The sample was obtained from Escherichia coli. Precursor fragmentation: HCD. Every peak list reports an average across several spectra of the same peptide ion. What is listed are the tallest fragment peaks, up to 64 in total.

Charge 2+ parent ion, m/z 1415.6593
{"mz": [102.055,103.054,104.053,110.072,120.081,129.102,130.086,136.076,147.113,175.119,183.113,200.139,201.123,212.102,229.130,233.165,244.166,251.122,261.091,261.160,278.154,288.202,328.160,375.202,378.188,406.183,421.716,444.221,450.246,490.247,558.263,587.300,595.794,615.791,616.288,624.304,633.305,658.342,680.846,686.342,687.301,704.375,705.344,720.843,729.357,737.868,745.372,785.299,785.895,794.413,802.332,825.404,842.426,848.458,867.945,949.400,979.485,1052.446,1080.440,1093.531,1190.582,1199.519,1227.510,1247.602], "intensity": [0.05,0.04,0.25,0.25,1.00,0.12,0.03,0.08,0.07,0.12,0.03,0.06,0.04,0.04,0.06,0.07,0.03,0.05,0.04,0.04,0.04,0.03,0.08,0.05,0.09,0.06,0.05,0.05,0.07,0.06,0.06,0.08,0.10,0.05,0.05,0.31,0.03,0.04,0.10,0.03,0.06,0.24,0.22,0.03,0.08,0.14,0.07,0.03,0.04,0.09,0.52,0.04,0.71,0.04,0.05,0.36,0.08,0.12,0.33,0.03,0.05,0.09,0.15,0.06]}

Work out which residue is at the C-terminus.
Residue: arginine (R).

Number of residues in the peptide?
Residue count: 25.

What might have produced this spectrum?
RGTENEDFM[+15.9949]FLNLGPNHPSAHGAFR, confident

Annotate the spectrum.
102.055  immonium E
104.053  immonium M
110.072  immonium H
120.081  immonium F
175.119  y1
212.102  internal-PN
233.165  internal-FL-28
261.160  internal-FL
375.202  internal-FLN
406.183  internal-GPNH
444.221  b4
450.246  y4
558.263  b5
587.300  y5
615.791  y12-17^2+
616.288  y12-17^2+ M+1
624.304  y12^2+
658.342  y6
680.846  y13^2+
687.301  b6
729.357  y14-17^2+
737.868  y14^2+
745.372  y7
785.299  b7-17
785.895  y15-17^2+
794.413  y15^2+
802.332  b7
825.404  y8-17
842.426  y8
867.945  y16^2+
949.400  b8
979.485  y9
1093.531  y10
1190.582  y11
1247.602  y12

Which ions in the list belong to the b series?
b4, b5, b6, b7 and b8.